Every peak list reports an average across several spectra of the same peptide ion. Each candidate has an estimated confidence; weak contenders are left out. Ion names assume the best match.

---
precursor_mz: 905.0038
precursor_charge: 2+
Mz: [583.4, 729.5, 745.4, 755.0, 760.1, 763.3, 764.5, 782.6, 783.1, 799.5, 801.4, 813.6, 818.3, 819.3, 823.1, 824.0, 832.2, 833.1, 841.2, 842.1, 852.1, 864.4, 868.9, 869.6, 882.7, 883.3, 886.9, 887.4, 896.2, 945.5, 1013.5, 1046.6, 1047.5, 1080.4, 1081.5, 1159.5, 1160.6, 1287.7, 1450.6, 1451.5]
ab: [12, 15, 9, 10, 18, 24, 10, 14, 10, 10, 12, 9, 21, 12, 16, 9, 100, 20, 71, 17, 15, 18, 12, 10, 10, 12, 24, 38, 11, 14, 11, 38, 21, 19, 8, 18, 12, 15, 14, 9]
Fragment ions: b14²⁺ or y14-H2O²⁺ 832.2 | y14²⁺ 841.2 | y9 1046.6 | b6 763.3 | y9 13C 1047.5 | b9 1080.4 | b7 864.4 | y10 1159.5 | y11 1287.7 | y6 729.5 | b13²⁺ 782.6 | y8 945.5 | b12 1450.6 | y10 13C 1160.6 | y5-H2O 583.4 | precursor-H2O²⁺ 896.2 | b6-H2O 745.4 | b12 13C 1451.5 | b9 13C 1081.5
Top hit: KYTEQITSEKLELVK
Chance of being right: 0.99
PTMs: none | Explained intensity: 59% | Cleavages seen: 8 of 14 | Protein: NADH dehydrogenase [ubiquinone] 1 alpha subcomplex subunit 5 (Ndufa5, Q63362) | Residues: 46-60 | Taxon: Rattus norvegicus

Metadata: The analysed material came from Rattus norvegicus. The fragmentation method was CID. Fragments were measured at unit resolution, so match them within 0.5 m/z.